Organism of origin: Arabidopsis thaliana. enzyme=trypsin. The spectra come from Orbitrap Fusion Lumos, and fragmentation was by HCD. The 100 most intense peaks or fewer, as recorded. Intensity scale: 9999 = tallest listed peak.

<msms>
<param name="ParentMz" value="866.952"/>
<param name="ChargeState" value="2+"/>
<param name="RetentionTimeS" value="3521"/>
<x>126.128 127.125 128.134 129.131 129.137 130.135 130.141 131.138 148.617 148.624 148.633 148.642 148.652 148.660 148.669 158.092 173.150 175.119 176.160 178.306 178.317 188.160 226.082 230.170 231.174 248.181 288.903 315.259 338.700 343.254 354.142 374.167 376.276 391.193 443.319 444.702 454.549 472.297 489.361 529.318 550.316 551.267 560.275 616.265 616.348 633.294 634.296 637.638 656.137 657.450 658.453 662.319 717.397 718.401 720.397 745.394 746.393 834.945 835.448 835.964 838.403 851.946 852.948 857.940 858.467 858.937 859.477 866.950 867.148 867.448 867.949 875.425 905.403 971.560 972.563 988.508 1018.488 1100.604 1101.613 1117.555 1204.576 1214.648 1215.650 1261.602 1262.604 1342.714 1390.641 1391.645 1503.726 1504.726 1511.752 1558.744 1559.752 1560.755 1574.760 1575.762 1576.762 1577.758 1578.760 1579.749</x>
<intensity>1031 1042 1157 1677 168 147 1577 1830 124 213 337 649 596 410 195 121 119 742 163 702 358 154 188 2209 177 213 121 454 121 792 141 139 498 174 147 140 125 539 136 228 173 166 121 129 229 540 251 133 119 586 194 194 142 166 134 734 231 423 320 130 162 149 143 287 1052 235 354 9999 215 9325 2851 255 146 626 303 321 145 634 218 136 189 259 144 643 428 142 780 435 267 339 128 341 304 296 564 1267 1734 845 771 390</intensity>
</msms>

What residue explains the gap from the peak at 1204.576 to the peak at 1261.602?
Peak-to-peak difference 57.026; matches glycine (G), residue mass 57.021.

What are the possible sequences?
(tmt)-LEGSELLENQSER
Chance of being right: 0.99

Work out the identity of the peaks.
126.13 = reporter; 127.13 = reporter; 128.13 = reporter; 129.13 = reporter; 129.14 = reporter; 130.14 = reporter; 130.14 = reporter; 131.14 = reporter; 158.09 = y1-NH3; 175.12 = y1; 230.17 = intact tag; 231.17 = intact tag isotope; 315.26 = a1; 343.25 = b1; 374.17 = y3-NH3; 391.19 = y3; 472.30 = b2; 529.32 = b3; 616.27 = y5-NH3; 616.35 = b4; 633.29 = y5; 634.30 = y5 isotope; 717.40 = a5; 745.39 = b5; 746.39 = b5 isotope; 857.94 = precursor-H2O++; 866.95 = precursor++; 867.45 = precursor++ isotope; 867.95 = precursor++ 2nd isotope; 875.43 = y7; 971.56 = b7; 972.56 = b7 isotope; 988.51 = y8; 1100.60 = b8; 1101.61 = b8 isotope; 1117.56 = y9; 1204.58 = y10; 1214.65 = b9; 1215.65 = b9 isotope; 1261.60 = y11; 1262.60 = y11 isotope; 1342.71 = b10; 1390.64 = y12; 1391.65 = y12 isotope

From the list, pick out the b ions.
b1, b2, b3, b4, b5, b7, b8, b9 and b10.

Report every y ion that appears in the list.
y1, y3, y5, y7, y8, y9, y10, y11 and y12.

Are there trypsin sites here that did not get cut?
The peptide contains none.

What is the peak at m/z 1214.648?
m/z 1214.648 corresponds to b9, i.e. the first 9 residues (LEGSELLEN), charge 1+.